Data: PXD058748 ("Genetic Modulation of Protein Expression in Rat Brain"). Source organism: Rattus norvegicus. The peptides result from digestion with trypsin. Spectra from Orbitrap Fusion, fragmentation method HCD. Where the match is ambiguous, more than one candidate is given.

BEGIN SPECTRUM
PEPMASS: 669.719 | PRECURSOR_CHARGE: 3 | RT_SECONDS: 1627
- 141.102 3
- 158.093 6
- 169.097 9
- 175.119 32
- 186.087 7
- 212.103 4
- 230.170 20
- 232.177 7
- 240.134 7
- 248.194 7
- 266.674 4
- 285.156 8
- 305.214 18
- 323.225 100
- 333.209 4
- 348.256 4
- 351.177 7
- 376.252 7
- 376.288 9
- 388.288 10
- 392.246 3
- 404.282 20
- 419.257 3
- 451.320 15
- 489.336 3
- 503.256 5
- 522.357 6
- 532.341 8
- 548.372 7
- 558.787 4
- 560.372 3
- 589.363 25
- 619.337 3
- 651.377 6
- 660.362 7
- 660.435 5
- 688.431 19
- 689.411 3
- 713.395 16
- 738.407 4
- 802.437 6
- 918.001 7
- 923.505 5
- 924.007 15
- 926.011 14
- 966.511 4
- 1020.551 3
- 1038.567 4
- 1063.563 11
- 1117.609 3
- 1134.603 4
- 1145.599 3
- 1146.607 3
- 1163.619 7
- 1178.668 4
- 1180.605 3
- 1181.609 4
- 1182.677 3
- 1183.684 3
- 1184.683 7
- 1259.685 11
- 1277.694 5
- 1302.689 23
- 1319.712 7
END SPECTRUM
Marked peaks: 158.093 [y1-17], 175.119 [y1], 240.134 [internal PAA], 285.156 [internal QGV], 305.214 [whole tag], 376.288 [a1], 404.282 [b1], 503.256 [y4], 532.341 [b2], 589.363 [b3], 660.362 [y12(2+)], 660.435 [a4], 688.431 [b4], 713.395 [y6], 738.407 [y14(2+)], 802.437 [y15(2+)], 966.511 [y8-17], 1063.563 [y9-17], 1134.603 [y10-17], 1302.689 [y12-17], 1319.712 [y12]
Candidates, best first:
1. [+304.2071]-VQGVPAAPNRPIAQER - 0.90
Molecular formula: C81[13C]7H148N26[15N]2O25; Explained intensity: 41%; Cleavages seen: 7 of 15; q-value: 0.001; Protein match: Kalirin (Kalrn, P97924); Location: 2538-2553; Residues whose order the peaks leave open: P5-R10, P11-I12, A13-E15